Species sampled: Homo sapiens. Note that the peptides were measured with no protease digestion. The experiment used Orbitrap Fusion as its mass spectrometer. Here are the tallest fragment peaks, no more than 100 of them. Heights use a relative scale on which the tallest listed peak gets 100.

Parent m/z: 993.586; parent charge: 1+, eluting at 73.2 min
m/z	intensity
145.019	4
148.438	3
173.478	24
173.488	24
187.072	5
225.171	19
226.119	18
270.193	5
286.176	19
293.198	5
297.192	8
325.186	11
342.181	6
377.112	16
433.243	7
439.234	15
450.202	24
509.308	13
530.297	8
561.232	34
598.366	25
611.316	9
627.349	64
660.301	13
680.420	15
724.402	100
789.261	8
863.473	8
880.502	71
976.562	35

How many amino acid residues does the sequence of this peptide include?
Length: 9 residues.

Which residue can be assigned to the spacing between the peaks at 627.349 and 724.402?
The gap comes to 97.053. The residue that fits is proline (P), residue mass 97.053.

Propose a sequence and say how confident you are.
- RLPPPFPGL, probability 98%

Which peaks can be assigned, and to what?
270.193 -> b2, 286.176 -> y3, 342.181 -> internal PPF, 433.243 -> y4, 439.234 -> internal PPPF, 530.297 -> y5, 627.349 -> y6, 724.402 -> y7, 976.562 -> precursor-NH3

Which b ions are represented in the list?
b2.